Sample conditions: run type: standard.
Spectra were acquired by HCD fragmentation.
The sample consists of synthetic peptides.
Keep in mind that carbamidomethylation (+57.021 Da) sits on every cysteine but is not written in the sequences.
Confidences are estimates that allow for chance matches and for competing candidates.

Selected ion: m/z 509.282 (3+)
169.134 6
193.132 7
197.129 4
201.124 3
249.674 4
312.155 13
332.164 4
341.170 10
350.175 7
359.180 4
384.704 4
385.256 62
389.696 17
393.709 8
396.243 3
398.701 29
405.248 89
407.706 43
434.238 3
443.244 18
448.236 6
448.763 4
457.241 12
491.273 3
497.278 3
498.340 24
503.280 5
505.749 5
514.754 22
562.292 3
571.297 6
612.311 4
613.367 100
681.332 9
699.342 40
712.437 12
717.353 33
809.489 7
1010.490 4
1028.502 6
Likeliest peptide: EGLRSSSPVDLPLR (prob. 90%)
PTMs: none | Matched intensity: 87% | Cleavages seen: 6 of 13 | Order not shown by the fragments: E1-S6, P12-R14
Fragment ions:
169.134 6 int(PV-CO)
193.132 7 y3++
197.129 4 int(PV)
201.124 3 n/a
249.674 4 y4++
312.155 13 int(PVD)
332.164 4 n/a
341.170 10 n/a
350.175 7 b7-H2O++
359.180 4 b7++
384.704 4 n/a
385.256 62 y3+
389.696 17 n/a
393.709 8 n/a
396.243 3 y7-H2O++
398.701 29 b8-H2O++
405.248 89 y7++
407.706 43 b8++
434.238 3 n/a
443.244 18 n/a
448.236 6 b9-H2O++
448.763 4 y8++
457.241 12 b9++
491.273 3 n/a
497.278 3 n/a
498.340 24 y4+
503.280 5 prec-H2O+++
505.749 5 b10-H2O++
514.754 22 b10++
562.292 3 b11-H2O++
571.297 6 b11++
612.311 4 b6-H2O+
613.367 100 y5+
681.332 9 n/a
699.342 40 b7-H2O+
712.437 12 y6+
717.353 33 b7+
809.489 7 y7+
1010.490 4 b10-H2O+
1028.502 6 b10+